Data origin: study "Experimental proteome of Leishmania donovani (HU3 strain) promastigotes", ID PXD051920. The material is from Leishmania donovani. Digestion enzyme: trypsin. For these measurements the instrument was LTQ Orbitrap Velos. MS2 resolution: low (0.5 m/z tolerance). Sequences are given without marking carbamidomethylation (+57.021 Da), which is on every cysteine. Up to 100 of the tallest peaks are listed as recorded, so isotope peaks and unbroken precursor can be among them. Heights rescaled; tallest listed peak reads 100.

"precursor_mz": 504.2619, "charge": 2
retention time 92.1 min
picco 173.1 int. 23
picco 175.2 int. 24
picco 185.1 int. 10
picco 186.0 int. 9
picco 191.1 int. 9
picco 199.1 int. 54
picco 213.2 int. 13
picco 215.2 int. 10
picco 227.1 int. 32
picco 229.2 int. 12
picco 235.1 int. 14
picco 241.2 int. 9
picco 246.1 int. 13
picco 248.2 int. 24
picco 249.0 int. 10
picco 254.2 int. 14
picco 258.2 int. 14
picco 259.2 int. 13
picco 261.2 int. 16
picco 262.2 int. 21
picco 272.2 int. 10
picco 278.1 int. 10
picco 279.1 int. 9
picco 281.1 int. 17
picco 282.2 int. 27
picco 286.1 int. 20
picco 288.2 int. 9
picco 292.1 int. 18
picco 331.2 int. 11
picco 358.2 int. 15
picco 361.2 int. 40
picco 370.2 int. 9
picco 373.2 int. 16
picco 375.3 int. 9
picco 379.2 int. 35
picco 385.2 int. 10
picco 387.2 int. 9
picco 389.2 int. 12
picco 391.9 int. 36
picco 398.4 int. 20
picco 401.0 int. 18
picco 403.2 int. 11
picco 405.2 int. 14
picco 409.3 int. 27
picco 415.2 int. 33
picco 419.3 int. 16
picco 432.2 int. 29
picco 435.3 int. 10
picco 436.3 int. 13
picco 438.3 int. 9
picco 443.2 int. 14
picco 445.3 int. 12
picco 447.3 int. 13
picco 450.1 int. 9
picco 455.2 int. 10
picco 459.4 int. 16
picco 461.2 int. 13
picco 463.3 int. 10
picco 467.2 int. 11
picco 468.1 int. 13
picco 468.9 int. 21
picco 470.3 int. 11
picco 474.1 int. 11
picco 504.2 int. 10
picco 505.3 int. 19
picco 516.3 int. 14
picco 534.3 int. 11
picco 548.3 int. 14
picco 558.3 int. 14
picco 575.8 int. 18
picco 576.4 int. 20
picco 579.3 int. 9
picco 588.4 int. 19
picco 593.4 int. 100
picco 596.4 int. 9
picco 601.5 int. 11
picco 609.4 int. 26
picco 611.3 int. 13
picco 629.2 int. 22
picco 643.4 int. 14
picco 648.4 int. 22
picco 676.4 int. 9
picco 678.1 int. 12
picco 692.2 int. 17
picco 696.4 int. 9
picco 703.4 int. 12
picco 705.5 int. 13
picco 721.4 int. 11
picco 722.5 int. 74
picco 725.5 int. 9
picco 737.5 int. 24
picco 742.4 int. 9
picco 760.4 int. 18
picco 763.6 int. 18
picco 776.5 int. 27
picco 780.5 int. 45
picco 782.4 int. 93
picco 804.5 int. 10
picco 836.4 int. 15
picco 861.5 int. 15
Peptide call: GDIETLMTK [confident]
Formula: C42H74N10O16S
Precursor error: +8.7 ppm
Cleavages seen: 7 of 8
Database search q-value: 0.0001
Protein's organism: Leishmania donovani
Measured neutral mass: 1006.509 Da
Order taken from the database: G1-D2
Annotated peaks: 173.1 b2, 248.2 y2, 258.2 a3, 286.1 b3, 379.2 y3, 415.2 b4, 516.3 b5, 593.4 y5, 611.3 b6-H2O, 722.5 y6, 742.4 b7-H2O, 760.4 b7, 861.5 b8